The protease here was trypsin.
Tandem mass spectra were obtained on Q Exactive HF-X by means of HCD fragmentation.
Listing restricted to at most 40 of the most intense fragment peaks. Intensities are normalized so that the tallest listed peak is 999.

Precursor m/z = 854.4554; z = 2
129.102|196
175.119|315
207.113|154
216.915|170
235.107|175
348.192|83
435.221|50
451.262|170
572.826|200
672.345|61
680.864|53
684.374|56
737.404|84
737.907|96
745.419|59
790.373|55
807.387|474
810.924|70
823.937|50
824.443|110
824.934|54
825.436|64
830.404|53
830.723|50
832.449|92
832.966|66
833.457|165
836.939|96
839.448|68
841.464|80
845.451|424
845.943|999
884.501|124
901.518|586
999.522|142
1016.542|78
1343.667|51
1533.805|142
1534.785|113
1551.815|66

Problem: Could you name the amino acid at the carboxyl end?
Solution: Arginine, i.e. R.

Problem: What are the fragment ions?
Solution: 175.119 (y1), 901.518 (y7), 451.262 (y7^2), 1016.542 (y8), 572.826 (y9^2), 680.864 (y11^2), 737.404 (y12^2), 810.924 (y13^2), 235.107 (b2), 348.192 (b3), 435.221 (b4), 807.387 (b7), 1533.805 (b13), 684.374 (y5-17), 884.501 (y7-17), 999.522 (y8-17), 1343.667 (y11-17), 672.345 (y11-17^2), 790.373 (b7-17), 207.113 (a2), 845.451 (p-18^2), 845.943 (p-17^2), 737.907 (y12^2 M+1)

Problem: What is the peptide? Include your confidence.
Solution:
  SFLSEKDSLLQRER | secure

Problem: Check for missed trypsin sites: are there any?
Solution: The enzyme failed to cut after K6 and R12, giving a count of 2.

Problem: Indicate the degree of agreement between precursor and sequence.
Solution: From the calculated m/z, 854.4549, an error of +0.6 ppm follows.

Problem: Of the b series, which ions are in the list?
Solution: b2, b3, b4, b7 and b13.